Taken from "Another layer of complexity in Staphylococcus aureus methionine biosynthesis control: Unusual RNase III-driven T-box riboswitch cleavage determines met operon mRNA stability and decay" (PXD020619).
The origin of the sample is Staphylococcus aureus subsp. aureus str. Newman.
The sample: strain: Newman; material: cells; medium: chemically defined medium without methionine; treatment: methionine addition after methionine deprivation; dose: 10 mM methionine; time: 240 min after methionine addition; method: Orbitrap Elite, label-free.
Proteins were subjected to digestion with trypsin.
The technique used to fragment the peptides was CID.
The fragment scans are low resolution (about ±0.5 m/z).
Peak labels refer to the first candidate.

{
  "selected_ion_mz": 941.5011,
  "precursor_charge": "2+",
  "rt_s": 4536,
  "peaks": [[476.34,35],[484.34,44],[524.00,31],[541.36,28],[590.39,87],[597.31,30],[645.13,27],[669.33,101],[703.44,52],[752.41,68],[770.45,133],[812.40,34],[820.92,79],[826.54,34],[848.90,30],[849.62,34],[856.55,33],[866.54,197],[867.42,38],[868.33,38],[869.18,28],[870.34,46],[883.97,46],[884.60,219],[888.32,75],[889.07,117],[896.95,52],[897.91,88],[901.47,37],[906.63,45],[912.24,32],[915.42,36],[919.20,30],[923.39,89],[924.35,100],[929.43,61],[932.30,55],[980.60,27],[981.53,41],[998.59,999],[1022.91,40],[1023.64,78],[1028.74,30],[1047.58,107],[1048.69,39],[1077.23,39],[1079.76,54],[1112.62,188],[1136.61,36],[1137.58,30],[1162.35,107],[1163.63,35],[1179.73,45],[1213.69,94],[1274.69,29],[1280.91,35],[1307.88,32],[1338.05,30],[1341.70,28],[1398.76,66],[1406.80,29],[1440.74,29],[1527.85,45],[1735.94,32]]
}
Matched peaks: y4+ 476.34 | y5+ +N 590.39 | y6+ +L 703.44 | y8+ +PT 901.47 | y9+ +P 998.59 | y10+ +N 1112.62 | y11+ +T 1213.69 | y12+ +Q 1341.70 | y13+ +G 1398.76 | y14+ +E 1527.85 | y15++ +L 820.92 | b4+ 484.34 | b5+ +G 541.36 | b6+ +Q 669.33 | b7+ +T 770.45 | b11+ 1179.73 | b13+ +LN 1406.80 | y9-H2O+ 980.60 | b7-H2O+ 752.41 | b8-H2O+ 866.54 | b12-H2O+ 1274.69 | a8+ 856.55 | b8+ or y8-NH3+ 884.60
Top candidate: [Carbamidomethyl]-AILEGQTNPPTLNSEIK [0.70]
Observed mass: 1880.988 Da